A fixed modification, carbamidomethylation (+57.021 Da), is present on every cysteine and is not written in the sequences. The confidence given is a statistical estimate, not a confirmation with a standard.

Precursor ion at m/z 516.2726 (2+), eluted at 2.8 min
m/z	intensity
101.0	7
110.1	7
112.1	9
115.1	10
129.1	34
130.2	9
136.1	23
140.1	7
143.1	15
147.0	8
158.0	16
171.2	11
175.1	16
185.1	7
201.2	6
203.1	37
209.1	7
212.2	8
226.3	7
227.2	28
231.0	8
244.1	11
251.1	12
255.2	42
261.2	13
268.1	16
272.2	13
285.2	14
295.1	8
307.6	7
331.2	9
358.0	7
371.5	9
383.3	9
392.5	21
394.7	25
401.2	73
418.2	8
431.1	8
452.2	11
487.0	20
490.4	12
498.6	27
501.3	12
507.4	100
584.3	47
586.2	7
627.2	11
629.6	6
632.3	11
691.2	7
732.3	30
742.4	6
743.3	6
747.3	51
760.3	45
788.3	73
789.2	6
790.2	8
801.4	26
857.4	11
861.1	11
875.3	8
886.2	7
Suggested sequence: QRYPSQPR
Match probability: 99%
Modifications: none; Formula: C44H70N16O13; Precursor error: -0.2 ppm; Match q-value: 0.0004
Ions assigned: a1 101.0; Imm-Y 136.1; y1-NH3 158.0; y1 175.1; y4^2 244.1; b2-NH3 268.1; y2 272.2; b2 285.2; b3-NH3 431.1; y7^2 452.2; p-H2O^2 507.4; y5 584.3; b5 632.3; b6-H2O 742.4; b6-NH3 743.3; y6 747.3; b6 760.3; b7 857.4

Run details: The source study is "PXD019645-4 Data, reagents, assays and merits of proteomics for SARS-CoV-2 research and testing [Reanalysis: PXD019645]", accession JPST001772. Enzyme: trypsin. The experiment used Orbitrap Fusion Lumos as its mass spectrometer. Fragment masses are of low resolution, good to about 0.5 m/z.